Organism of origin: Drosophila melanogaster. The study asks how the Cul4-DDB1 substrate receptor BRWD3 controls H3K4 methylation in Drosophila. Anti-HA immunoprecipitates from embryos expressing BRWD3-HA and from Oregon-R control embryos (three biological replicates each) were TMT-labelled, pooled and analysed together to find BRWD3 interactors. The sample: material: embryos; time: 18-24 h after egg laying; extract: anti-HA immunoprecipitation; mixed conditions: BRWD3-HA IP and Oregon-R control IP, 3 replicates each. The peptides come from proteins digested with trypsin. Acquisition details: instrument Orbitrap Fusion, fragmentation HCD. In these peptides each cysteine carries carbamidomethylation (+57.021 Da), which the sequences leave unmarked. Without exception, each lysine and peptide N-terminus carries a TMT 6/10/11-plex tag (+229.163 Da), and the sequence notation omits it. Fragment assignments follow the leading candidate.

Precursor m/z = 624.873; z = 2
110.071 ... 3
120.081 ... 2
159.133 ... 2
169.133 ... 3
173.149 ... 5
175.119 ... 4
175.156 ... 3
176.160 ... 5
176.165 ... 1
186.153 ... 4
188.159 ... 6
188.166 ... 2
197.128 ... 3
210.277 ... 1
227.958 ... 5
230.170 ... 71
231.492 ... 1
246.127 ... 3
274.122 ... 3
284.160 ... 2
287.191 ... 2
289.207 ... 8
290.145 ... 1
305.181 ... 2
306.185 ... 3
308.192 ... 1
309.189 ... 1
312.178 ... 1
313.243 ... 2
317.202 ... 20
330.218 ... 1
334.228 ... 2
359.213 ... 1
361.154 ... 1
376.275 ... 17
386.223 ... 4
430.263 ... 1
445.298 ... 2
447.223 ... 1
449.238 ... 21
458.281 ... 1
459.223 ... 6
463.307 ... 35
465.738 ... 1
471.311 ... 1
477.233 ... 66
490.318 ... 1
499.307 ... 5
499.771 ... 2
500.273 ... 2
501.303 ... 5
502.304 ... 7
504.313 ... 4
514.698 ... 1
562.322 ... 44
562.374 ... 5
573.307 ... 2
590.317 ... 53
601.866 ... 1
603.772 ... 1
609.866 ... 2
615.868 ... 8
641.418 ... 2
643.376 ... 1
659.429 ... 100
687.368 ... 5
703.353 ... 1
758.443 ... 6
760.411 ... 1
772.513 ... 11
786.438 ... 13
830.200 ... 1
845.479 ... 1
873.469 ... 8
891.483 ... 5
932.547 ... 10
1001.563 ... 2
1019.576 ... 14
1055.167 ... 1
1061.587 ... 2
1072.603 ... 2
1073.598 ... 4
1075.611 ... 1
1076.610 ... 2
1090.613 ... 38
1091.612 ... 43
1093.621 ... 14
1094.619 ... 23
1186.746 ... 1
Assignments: 376.275 y1 +K; 463.307 y2 +S; 562.374 y3 +V; 659.429 y4 +P; 330.218 y4++; 772.513 y5 +L; 932.547 y6 +C; 317.202 b1 +S; 477.233 b2 +C; 590.317 b3 +L; 687.368 b4 +P; 786.438 b5 +V; 873.469 b6 +S; 445.298 y2-H2O; 641.418 y4-H2O; 459.223 b2-H2O; 289.207 a1; 449.238 a2; 562.322 a3; 758.443 a5; 845.479 a6; 615.868 parent-H2O++; 169.133 internal PV-CO; 197.128 internal PV; 246.127 internal CL-CO; 274.122 internal CL; 284.160 internal PVS; 230.170 intact tag
Leading candidate: SCLPVSK
Confidence: 99%
Mods: only the fixed ones
Molecular formula: C49[13C]8H99N11[15N]2O15S
Theoretical neutral mass: 1247.7313 Da
Matched intensity: 67%
Bond coverage: 6 of 6
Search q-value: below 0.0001
Observed mass: 1247.731 Da